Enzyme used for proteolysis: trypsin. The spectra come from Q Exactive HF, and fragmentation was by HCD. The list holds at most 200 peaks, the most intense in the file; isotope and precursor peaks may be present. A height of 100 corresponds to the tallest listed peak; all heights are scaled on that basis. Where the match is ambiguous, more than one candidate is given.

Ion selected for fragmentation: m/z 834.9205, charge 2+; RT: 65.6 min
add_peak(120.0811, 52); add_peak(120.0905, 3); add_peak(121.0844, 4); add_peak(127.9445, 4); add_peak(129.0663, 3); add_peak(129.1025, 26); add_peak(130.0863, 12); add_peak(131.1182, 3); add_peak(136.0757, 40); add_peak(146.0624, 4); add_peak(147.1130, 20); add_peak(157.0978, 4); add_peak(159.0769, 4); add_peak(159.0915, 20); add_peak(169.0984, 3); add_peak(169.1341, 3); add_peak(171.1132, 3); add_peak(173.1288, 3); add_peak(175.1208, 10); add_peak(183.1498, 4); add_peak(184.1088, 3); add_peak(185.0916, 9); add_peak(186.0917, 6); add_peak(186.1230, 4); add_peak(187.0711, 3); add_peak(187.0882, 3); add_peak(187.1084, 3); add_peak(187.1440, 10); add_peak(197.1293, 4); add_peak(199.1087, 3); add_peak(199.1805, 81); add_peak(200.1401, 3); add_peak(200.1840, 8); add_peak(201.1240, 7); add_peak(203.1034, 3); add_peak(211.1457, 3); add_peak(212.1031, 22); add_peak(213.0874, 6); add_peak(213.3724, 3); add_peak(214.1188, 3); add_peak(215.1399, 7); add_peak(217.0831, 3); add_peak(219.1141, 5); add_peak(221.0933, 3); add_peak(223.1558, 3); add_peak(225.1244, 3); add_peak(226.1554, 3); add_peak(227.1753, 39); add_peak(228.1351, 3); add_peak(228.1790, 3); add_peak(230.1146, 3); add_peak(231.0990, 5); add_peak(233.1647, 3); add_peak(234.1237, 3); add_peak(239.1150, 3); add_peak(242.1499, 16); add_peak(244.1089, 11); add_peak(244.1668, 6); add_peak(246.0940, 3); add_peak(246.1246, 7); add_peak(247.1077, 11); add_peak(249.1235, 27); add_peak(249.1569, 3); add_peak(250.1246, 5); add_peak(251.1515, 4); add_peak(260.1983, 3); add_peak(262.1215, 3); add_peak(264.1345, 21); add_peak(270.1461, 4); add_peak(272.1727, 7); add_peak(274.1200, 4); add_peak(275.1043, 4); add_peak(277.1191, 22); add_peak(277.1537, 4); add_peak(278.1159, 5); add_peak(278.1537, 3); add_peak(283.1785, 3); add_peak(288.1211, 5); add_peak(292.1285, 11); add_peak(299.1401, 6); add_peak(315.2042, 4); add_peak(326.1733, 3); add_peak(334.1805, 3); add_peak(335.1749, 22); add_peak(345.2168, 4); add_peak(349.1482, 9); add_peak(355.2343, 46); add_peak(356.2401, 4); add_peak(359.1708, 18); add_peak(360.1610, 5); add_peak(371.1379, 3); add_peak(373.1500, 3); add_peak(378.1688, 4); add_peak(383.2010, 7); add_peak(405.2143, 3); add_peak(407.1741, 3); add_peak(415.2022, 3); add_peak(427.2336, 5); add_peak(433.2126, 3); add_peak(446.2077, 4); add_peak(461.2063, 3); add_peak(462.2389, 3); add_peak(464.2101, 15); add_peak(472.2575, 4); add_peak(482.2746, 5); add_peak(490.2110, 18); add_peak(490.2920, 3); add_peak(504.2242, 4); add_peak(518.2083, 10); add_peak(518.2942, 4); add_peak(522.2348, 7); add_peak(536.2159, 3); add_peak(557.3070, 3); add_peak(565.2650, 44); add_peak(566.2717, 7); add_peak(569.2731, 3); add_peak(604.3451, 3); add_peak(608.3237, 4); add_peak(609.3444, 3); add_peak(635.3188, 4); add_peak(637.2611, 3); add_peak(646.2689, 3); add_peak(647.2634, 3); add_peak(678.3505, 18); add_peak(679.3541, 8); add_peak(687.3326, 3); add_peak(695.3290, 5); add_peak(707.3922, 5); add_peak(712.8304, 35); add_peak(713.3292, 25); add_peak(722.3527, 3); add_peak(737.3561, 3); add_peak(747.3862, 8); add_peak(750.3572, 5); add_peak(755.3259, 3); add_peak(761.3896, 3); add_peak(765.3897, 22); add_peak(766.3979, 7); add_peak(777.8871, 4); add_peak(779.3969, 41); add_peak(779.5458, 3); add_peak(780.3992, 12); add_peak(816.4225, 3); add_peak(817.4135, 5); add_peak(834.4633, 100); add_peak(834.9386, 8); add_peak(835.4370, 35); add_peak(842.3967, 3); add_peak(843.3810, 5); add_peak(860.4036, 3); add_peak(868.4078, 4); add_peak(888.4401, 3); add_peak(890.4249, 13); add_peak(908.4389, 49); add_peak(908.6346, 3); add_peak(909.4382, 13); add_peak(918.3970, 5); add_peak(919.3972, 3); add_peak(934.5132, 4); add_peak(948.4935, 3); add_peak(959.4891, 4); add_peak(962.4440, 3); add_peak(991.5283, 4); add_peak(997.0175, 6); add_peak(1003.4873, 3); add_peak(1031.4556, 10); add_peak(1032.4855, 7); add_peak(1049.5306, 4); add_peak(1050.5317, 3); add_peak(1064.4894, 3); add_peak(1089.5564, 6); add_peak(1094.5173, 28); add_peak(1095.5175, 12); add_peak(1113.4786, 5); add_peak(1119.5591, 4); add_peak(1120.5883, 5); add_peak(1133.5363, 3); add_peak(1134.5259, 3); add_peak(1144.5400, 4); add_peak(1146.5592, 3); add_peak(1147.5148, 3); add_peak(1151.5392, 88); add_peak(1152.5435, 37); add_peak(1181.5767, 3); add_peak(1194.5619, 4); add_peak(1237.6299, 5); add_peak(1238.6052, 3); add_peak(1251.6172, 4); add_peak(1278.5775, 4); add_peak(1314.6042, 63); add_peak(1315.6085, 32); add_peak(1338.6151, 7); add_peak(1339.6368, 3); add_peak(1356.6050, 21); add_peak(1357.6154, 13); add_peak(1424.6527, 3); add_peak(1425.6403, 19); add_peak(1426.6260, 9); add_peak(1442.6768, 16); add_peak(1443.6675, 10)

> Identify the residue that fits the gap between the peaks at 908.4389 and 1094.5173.
The spacing of 186.0784 matches tryptophan (W), whose residue mass is 186.0793.

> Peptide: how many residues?
14 residues.

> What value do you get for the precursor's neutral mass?
Neutral mass: 1667.826 Da; formula: (m/z − 1.00728) × 2.

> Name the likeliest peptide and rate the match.
LIQYGWETITEGMK (confident)

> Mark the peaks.
mz,ion
147.1130,y1 +K
335.1749,y3 +GM
565.2650,y5 +TE
678.3505,y6 +I
779.3969,y7 +T
908.4389,y8 +E
1094.5173,y9 +W
1151.5392,y10 +G
1314.6042,y11 +Y
227.1753,b2 +LI
355.2343,b3 +Q
518.2942,b4 +Y
129.1025,y1-H2O
130.0863,y1-NH3
446.2077,y4-H2O
1133.5363,y10-H2O
1424.6527,y12-H2O
1425.6403,y12-NH3
712.8304,y12-H2O^2
557.3070,b5-H2O
199.1805,a2
159.0769,int. EG-CO
187.0711,int. EG
187.1440,int. TI-CO
197.1293,int. TI-H2O
203.1034,int. ET-CO
213.0874,int. ET-H2O
215.1399,int. TI
221.0933,int. YG
231.0990,int. ET
242.1499,int. IQ
244.1089,int. GW
264.1345,int. QY-CO
288.1211,int. TEG
292.1285,int. QY
349.1482,int. QYG
373.1500,int. GWE
405.2143,int. IQY
407.1741,int. YGW
536.2159,int. YGWE
136.0757,Y immonium
159.0915,W immonium
200.1840,a2 M+1
228.1790,b2 M+1
356.2401,b3 M+1
566.2717,y5 M+1
679.3541,y6 M+1
713.3292,y12-H2O^2 M+1
780.3992,y7 M+1
909.4382,y8 M+1
1095.5175,y9 M+1
1152.5435,y10 M+1
1315.6085,y11 M+1

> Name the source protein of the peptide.
Ketol-acid reductoisomerase (NADP(+)) (ilvC, A0A1H4R2J9, Maribacter dokdonensis), residues 253 to 266 (shared; other genes: 2).